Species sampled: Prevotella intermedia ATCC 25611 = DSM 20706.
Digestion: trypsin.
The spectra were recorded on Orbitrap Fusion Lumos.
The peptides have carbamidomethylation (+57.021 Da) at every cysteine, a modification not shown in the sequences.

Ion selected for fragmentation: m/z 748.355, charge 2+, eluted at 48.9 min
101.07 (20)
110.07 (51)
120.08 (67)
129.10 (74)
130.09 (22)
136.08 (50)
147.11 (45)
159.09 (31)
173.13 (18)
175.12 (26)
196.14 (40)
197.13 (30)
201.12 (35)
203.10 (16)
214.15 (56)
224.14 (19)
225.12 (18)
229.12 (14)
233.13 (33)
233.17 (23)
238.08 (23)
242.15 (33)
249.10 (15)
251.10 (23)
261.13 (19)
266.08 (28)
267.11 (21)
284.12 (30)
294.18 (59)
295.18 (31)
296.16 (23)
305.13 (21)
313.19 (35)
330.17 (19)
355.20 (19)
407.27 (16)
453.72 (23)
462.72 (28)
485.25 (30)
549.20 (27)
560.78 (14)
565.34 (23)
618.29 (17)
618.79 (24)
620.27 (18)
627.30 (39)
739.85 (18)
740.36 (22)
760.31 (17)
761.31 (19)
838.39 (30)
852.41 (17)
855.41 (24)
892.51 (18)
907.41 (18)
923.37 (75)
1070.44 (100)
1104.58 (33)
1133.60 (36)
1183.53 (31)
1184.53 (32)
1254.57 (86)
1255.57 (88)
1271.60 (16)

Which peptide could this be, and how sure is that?
QLALFYCDYFR
Certainty: almost certain

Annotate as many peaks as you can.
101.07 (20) a1
110.07 (51) ?
120.08 (67) Imm-F
129.10 (74) ?
130.09 (22) ?
136.08 (50) Imm-Y
147.11 (45) ?
159.09 (31) ?
173.13 (18) ?
175.12 (26) y1
196.14 (40) ?
197.13 (30) ?
201.12 (35) ?
203.10 (16) ?
214.15 (56) a2
224.14 (19) b2-18
225.12 (18) b2-17
229.12 (14) ?
233.13 (33) ?
233.17 (23) ?
238.08 (23) ?
242.15 (33) b2
249.10 (15) ?
251.10 (23) ?
261.13 (19) ?
266.08 (28) ?
267.11 (21) ?
284.12 (30) ?
294.18 (59) ?
295.18 (31) b3-18
296.16 (23) b3-17
305.13 (21) ?
313.19 (35) b3
330.17 (19) ?
355.20 (19) ?
407.27 (16) ?
453.72 (23) ?
462.72 (28) ?
485.25 (30) y3
549.20 (27) ?
560.78 (14) ?
565.34 (23) ?
618.29 (17) ?
618.79 (24) ?
620.27 (18) ?
627.30 (39) ?
739.85 (18) ?
740.36 (22) ?
760.31 (17) y5
761.31 (19) ?
838.39 (30) ?
852.41 (17) ?
855.41 (24) ?
892.51 (18) ?
907.41 (18) ?
923.37 (75) y6
1070.44 (100) y7
1104.58 (33) ?
1133.60 (36) ?
1183.53 (31) y8
1184.53 (32) y8 13C
1254.57 (86) y9
1255.57 (88) y9 13C
1271.60 (16) ?

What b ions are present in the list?
b2 and b3.

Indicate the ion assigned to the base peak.
You are looking at y7 at m/z 1070.44, which corresponds to the last 7 residues (FYCDYFR), charge 1+.

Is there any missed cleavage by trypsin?
The peptide contains none.